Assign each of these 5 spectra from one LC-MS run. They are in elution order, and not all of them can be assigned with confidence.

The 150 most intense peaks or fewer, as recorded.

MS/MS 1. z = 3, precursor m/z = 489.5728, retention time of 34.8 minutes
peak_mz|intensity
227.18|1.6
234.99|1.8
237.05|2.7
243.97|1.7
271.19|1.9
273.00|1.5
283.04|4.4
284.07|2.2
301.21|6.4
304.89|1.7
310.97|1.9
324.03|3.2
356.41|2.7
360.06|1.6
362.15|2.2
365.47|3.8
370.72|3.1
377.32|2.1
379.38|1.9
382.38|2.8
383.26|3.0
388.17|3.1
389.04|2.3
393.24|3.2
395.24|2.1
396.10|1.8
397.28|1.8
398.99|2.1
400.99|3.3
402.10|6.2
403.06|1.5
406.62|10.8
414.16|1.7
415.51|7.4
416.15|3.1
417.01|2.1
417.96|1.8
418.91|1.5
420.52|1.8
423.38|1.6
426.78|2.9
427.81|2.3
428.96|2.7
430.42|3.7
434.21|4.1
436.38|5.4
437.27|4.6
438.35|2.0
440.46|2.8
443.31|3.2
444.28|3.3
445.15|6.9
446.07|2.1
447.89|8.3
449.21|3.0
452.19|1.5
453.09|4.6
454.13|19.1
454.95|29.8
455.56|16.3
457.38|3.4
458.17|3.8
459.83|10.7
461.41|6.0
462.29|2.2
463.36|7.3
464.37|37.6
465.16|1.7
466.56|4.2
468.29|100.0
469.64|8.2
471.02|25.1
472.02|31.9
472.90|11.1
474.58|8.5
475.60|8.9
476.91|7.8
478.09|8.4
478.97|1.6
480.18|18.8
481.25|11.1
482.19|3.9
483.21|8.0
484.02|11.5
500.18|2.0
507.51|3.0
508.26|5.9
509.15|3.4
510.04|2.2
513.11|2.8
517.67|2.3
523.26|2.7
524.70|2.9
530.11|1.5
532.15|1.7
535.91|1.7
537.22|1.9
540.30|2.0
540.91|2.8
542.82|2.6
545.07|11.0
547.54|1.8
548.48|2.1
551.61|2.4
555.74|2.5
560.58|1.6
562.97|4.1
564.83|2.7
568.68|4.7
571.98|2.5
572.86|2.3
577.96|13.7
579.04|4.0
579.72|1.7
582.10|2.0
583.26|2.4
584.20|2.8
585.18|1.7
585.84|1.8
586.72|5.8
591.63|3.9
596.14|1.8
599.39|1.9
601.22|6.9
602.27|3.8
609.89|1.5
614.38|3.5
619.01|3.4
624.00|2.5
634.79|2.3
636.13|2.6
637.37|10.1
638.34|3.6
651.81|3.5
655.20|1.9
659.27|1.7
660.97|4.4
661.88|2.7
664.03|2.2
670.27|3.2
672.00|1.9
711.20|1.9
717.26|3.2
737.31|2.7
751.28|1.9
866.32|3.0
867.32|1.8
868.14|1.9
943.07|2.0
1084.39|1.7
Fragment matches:
- 383.26: y3+
- 395.24: b3+
- 406.62: y7-H2O++
- 454.13: y4+
- 480.18: y8++ or a4+
- 484.02: p-H2O+++
- 508.26: b4+
- 637.37: b5+
- 638.34: b5+ M+1
- 866.32: b7+
- 867.32: b7+ M+1
Plausible peptides:
#1 [+57.0215]-HEALENDFAVHK | 60%
#2 H[+57.0215]EALENDFAVHK | 10%
#3 another sequence or form | 30%
Too few site-determining ions to place the modification firmly.

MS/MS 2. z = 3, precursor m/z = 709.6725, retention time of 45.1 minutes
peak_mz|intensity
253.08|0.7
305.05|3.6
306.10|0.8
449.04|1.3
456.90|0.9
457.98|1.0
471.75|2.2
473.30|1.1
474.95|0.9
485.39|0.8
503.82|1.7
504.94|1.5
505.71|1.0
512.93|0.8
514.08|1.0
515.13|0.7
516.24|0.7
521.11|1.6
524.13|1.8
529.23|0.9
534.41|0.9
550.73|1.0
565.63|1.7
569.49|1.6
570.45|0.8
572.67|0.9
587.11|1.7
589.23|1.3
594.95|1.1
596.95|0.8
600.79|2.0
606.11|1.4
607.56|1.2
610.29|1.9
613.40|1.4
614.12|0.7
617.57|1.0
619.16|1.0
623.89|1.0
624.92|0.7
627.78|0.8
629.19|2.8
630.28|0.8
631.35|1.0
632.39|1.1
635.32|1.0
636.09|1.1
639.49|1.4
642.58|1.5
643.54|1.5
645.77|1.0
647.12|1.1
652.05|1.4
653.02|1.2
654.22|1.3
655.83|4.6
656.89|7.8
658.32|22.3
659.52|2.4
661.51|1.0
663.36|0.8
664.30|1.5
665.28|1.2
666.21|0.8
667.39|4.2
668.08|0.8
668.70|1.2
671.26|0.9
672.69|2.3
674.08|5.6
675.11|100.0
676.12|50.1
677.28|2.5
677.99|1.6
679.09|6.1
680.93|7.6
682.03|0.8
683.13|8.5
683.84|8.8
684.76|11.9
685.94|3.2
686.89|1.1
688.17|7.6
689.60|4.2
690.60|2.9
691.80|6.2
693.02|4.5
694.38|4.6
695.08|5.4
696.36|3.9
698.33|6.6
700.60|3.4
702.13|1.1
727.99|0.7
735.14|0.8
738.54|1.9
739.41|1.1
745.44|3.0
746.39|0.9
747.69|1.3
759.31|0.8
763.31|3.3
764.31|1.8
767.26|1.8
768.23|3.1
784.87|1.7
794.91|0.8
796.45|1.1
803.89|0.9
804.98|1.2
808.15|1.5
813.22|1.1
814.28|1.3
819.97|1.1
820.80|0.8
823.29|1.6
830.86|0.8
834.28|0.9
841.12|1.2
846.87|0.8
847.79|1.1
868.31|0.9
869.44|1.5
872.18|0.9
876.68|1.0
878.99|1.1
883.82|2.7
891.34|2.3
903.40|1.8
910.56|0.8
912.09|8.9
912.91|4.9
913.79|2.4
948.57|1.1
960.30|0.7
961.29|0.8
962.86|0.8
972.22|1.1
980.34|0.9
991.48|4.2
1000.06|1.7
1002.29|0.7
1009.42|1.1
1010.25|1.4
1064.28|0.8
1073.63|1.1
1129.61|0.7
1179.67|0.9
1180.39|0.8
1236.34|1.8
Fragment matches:
- 305.05: y3+
- 680.93: y12++
- 683.13: b10++
- 745.44: y7-H2O+
- 746.39: y7-H2O+ M+1
- 763.31: y7+
- 764.31: y7+ M+1
- 891.34: y8+
- 912.09: b14++
Plausible peptides:
#1 [+57.0215]-YC[+57.0215]RDDIEQVKELTDTGK | 30%
#2 another sequence or form | 70%

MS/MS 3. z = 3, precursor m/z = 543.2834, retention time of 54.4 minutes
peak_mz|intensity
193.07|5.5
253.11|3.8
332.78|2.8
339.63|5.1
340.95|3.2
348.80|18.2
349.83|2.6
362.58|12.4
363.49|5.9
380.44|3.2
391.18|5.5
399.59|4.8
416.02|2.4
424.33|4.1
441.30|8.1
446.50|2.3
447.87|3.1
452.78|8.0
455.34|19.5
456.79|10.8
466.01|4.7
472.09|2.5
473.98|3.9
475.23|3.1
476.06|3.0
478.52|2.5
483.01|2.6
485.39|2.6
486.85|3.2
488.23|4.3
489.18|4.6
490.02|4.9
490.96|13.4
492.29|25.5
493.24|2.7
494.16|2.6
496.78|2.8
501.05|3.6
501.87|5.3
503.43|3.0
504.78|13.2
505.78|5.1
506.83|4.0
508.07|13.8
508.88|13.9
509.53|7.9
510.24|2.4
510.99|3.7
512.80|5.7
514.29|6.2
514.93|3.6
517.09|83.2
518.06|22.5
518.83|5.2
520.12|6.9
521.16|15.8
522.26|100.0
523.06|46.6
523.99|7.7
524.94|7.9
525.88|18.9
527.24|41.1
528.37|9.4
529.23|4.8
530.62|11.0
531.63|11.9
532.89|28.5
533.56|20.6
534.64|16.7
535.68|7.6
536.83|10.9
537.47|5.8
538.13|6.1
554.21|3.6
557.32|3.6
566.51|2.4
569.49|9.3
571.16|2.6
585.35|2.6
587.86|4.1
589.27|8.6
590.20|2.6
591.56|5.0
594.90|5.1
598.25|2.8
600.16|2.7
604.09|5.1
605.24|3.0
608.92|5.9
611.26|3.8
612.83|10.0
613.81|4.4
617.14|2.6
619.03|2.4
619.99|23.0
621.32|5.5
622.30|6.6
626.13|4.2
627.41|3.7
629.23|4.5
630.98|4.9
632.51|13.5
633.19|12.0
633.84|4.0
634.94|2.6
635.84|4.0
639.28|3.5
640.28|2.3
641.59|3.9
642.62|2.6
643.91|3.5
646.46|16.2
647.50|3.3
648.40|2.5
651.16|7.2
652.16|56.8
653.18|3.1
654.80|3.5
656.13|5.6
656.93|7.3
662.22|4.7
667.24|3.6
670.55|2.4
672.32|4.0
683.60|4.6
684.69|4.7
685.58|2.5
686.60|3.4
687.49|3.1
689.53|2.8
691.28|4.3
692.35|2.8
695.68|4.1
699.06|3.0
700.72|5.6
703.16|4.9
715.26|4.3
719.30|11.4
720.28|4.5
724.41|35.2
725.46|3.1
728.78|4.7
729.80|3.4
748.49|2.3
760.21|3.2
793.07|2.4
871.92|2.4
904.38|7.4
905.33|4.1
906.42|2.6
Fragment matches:
- 362.58: b5++
- 455.34: b7++
- 490.96: y4+
- 504.78: b8++
- 538.13: b4+
- 569.49: b9++
- 619.99: y5+
- 719.30: y6+
- 720.28: y6+ M+1
- 724.41: b5+
- 725.46: b5+ M+1
Plausible peptides:
#1 [+57.0215]-IRNPWGQVEWTGK | 60%
#2 another sequence or form | 40%

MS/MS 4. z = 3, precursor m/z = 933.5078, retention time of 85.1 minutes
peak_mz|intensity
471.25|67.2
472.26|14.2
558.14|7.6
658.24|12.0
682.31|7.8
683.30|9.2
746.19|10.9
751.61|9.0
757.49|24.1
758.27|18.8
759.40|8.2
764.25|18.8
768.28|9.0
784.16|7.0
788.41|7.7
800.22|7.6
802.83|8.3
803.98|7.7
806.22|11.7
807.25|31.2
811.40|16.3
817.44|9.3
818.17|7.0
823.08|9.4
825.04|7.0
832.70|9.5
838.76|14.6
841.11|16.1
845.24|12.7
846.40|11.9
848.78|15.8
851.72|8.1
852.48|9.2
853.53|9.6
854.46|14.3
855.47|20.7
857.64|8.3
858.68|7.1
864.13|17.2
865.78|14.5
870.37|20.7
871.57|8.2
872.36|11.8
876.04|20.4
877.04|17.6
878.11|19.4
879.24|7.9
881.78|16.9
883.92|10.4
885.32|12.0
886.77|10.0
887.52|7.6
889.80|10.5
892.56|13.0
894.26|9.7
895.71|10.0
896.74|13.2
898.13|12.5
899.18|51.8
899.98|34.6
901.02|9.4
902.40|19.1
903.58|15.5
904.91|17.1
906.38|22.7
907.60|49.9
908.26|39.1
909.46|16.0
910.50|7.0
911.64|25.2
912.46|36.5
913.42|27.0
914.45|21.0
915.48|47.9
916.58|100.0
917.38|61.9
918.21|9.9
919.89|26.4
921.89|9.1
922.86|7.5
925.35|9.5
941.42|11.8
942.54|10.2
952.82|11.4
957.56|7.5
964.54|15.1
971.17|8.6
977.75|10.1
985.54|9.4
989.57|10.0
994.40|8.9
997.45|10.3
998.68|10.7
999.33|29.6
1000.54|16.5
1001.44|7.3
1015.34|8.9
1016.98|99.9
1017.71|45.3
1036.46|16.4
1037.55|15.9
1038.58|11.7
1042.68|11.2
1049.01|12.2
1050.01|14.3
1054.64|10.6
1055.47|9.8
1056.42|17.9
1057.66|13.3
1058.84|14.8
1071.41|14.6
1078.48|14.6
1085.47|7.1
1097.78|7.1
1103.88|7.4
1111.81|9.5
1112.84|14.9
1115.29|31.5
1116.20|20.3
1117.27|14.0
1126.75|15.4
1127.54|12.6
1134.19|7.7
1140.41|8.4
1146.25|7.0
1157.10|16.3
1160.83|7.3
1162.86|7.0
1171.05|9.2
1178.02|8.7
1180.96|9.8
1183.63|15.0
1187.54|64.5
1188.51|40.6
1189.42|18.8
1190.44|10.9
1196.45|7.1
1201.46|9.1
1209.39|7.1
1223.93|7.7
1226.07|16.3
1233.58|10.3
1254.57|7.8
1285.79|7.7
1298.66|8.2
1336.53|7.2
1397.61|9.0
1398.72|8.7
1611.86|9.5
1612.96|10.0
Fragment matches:
- 471.25: y4+
- 472.26: y4+ M+1
- 658.24: b5+
- 854.46: y8+
- 870.37: b7+
- 941.42: y9+
- 1054.64: y10+
- 1056.42: b9+
- 1115.29: b20++
- 1183.63: y11+
- 1187.54: b10+
- 1188.51: b10+ M+1
- 1397.61: b12+
- 1398.72: b12+ M+1
- 1611.86: y15+
- 1612.96: y15+ M+1
Plausible peptides:
#1 [+57.0215]-SRDIEVLEGMPLFAELSGNLVPVKK | 40%
#2 SRDIE[+57.0215]VLEGMPLFAELSGNLVPVKK | 20%
#3 SRD[+57.0215]IEVLEGMPLFAELSGNLVPVKK | 5%
#4 another sequence or form | 35%
Too few site-determining ions to place the modification firmly.

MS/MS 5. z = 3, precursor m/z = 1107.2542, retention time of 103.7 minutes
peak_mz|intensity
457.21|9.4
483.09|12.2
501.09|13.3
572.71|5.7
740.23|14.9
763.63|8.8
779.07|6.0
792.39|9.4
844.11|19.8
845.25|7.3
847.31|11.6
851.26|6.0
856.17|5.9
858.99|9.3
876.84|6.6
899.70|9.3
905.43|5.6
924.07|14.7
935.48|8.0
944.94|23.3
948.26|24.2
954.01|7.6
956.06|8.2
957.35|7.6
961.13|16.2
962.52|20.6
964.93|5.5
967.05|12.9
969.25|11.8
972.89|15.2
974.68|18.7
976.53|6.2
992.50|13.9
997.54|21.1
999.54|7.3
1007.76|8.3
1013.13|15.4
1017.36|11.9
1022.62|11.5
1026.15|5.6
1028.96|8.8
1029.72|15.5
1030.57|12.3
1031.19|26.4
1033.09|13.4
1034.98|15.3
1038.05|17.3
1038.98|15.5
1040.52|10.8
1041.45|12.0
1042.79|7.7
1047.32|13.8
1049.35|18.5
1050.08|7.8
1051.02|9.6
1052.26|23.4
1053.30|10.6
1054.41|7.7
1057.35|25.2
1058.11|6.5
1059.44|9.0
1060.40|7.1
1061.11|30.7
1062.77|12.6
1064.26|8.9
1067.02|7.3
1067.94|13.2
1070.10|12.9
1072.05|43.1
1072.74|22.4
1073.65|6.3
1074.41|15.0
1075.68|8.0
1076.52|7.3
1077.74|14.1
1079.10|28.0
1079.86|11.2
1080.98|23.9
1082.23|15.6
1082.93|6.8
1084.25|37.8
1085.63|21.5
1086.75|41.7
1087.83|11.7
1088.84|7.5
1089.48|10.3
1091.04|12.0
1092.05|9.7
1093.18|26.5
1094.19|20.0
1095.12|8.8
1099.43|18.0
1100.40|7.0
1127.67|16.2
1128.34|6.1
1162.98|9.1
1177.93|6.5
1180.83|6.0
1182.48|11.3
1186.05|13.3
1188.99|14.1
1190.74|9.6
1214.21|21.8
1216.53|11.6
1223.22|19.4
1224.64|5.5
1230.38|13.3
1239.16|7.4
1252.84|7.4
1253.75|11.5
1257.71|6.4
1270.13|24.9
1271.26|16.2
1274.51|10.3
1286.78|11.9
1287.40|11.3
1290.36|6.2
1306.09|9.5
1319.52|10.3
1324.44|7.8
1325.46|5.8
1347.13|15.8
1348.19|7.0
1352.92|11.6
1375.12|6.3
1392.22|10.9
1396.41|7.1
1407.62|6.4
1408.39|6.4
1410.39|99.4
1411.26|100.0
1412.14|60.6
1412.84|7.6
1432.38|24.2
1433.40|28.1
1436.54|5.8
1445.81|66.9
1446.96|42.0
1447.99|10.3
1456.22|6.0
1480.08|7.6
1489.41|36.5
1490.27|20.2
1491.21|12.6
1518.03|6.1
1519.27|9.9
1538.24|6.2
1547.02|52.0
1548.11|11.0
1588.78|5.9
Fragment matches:
- 457.21: y4+
- 501.09: b6+
- 844.11: b18++
- 992.50: b21++
- 999.54: y18++
- 1034.98: y19++
- 1049.35: b22++
- 1084.25: y20++
- 1128.34: y21++
- 1347.13: b27++
- 1407.62: y13+
- 1410.39: y27++
- 1432.38: b29++
- 1445.81: y28++
- 1489.41: y29++ or b30++
- 1518.03: y30++
Plausible peptides:
#1 DLGGSAPLAIGLSVALGH[+57.0215]LLAIDYTGC[+57.0215]GINPAR | 35%
#2 another sequence or form | 65%

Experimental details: Proteins were proteolysed with trypsin. MS/MS fragmentation: CID. Expect fragment mass errors of up to 0.5 m/z.